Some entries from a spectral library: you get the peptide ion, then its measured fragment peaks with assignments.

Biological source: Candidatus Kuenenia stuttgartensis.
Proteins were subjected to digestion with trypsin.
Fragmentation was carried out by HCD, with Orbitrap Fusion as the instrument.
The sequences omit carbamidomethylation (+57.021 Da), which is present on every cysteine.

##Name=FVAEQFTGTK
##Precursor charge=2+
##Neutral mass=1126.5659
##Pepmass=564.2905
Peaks
120.082 [520] immonium F
129.103 [47] y1-H2O
130.087 [15] y1-NH3
136.077 [31]
141.067 [29]
143.119 [16] internal VA-CO
147.114 [35] y1
157.134 [38]
160.044 [30]
165.103 [16]
171.114 [14] internal VA
173.093 [26] internal AE-CO
173.470 [17]
176.021 [16]
178.054 [81]
185.130 [13]
191.119 [37]
192.016 [12]
199.109 [36]
201.088 [34] internal AE
201.125 [29]
210.027 [318]
219.114 [12]
219.150 [781] a2
226.156 [22]
229.120 [22]
247.145 [217] b2
248.162 [17] y2
258.110 [15] internal EQ
260.042 [17]
262.058 [20]
268.986 [28]
276.136 [18] internal QF
278.035 [34]
305.184 [79] y3
318.183 [36] b3
329.147 [44] internal AEQ
351.052 [12]
384.736 [16]
388.221 [11] y4-H2O
406.232 [123] y4
454.305 [16]
455.230 [22]
471.294 [11]
476.216 [14] internal AEQF
535.290 [12] y5-H2O
553.301 [113] y5
577.265 [14]
598.268 [11]
634.289 [14]
663.349 [30] y6-H2O
664.332 [50] y6-NH3
681.360 [130] y6
683.356 [12]
711.351 [19]
717.325 [13]
735.334 [16]
745.401 [15]
746.372 [29]
768.466 [14]
792.393 [40] y7-H2O
800.355 [22]
810.404 [167] y7
845.419 [22]
850.564 [21]
851.566 [22]
863.430 [80] y8-H2O
881.441 [999] y8
881.539 [19]
909.436 [37]
980.510 [90] y9
P(correct): 99%

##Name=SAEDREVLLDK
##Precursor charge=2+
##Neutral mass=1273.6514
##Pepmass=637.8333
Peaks
120.081 [31]
125.396 [24]
129.103 [305] y1-H2O
130.087 [242] y1-NH3
131.082 [108] a2
147.114 [533] y1
157.134 [25]
159.077 [130] b2
160.044 [36]
173.473 [29]
176.021 [47]
178.054 [191]
185.093 [62]
185.130 [51]
203.104 [66]
209.093 [30]
210.027 [88]
211.581 [29]
215.140 [79]
218.115 [25]
226.120 [112]
228.099 [51]
229.120 [38] internal EV
242.115 [56]
243.135 [46]
244.131 [110] y2-H2O
245.115 [62] y2-NH3
246.110 [99]
248.317 [25]
249.125 [84]
259.109 [34]
262.141 [802] y2
265.120 [37]
277.120 [85]
339.132 [27]
342.147 [42]
342.204 [33] internal EVL
343.163 [96]
357.143 [52]
357.218 [33] y3-H2O
360.157 [103]
361.174 [40]
375.153 [51]
375.226 [313] y3
378.168 [40]
378.204 [56]
380.187 [75]
394.185 [46] b7 2+
399.169 [60]
417.179 [63]
420.179 [27]
436.730 [47]
436.766 [122] y7 2+
441.181 [29]
450.727 [33] b8 2+
458.206 [49]
459.190 [37]
468.190 [43]
476.217 [49]
477.201 [29]
486.201 [114]
488.311 [156] y4
494.227 [71]
494.280 [148] y8 2+
504.212 [251]
509.249 [41]
509.751 [50]
522.222 [135]
558.802 [49] y9 2+
559.249 [60] b5
587.380 [45] y5
594.321 [50] y10 2+
601.265 [45]
619.276 [30]
628.831 [113] prec-H2O 2+
660.298 [35] a6
688.294 [145] b6
726.418 [66]
759.368 [110] a7
761.328 [44]
786.378 [26]
787.363 [513] b7
841.447 [56]
847.455 [30]
872.452 [195] a8
872.522 [34] y7
900.447 [999] b8
918.495 [54]
970.485 [54]
985.537 [296] a9
1013.532 [834] b9
1018.495 [30]
1031.582 [28]
1032.582 [32]
1056.574 [37]
1099.571 [25] y9-NH3
1116.596 [71] y9
1128.559 [938] b10
1145.585 [36]
1146.570 [132]
P(correct): 99%

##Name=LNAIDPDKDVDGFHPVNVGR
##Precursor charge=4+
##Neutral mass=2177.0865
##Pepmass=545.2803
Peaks
120.082 [51] immonium F
129.103 [61]
136.077 [28]
157.135 [98] internal AI-CO
158.093 [96] y1-NH3
159.092 [43]
160.044 [25]
169.135 [22]
173.473 [23]
175.120 [40] y1
176.021 [20]
178.054 [123]
183.114 [164]
185.093 [32] internal DP-CO
185.130 [41] internal AI
186.088 [115] internal NA
200.141 [69] a2
201.125 [42] internal ID-CO
210.027 [70]
211.109 [157] b2-NH3
212.036 [21]
213.088 [52] internal DP
215.140 [20]
228.136 [405] b2
229.120 [34] internal ID
229.334 [20]
232.142 [30] y2
244.131 [22] internal DK
248.849 [19]
254.151 [85]
260.043 [25]
262.152 [181]
270.953 [23]
279.136 [39]
281.163 [23] b3-H2O
282.146 [45] b3-NH3
299.173 [231] b3
300.157 [38] internal AID
321.192 [138] y6 2+
328.116 [25] internal DPD
341.184 [43] internal PDK
342.158 [37] internal GFH
351.052 [21]
367.236 [151]
377.180 [42]
380.717 [19]
389.722 [106] y7 2+
397.174 [26]
414.201 [26] internal NAID
438.201 [21]
440.232 [144]
445.255 [91] y4
456.211 [62] internal DPDK
490.265 [107]
491.767 [150] y9 2+
492.236 [41]
506.233 [55]
518.930 [22] y14 3+
549.281 [64] y10 2+
551.281 [368] y15 3+
555.278 [23] internal PDKDV
563.747 [26]
583.949 [20]
589.623 [117] y16 3+
598.816 [65] y11 2+
605.293 [360]
627.319 [43] y17 3+
641.377 [999] y6
650.998 [129] y18 3+
656.329 [127] y12 2+
662.318 [23]
670.308 [72] internal PDKDVD
671.282 [23]
683.336 [70]
689.012 [80] y19 3+
720.377 [126] y13 2+
777.891 [86] y14 2+
778.436 [102] y7
785.336 [28]
791.373 [313]
799.376 [19]
817.414 [22] y15-H2O 2+
826.418 [287] y15 2+
862.410 [423]
874.399 [93]
883.931 [92] y16 2+
914.407 [21]
940.472 [26] y17 2+
959.427 [27]
969.458 [20]
976.454 [121]
982.529 [82] y9
989.428 [50]
1011.459 [65]
1097.555 [58] y10
1126.486 [28]
1173.548 [38]
1196.626 [22] y11
1287.592 [24]
1311.656 [29] y12
P(correct): 99%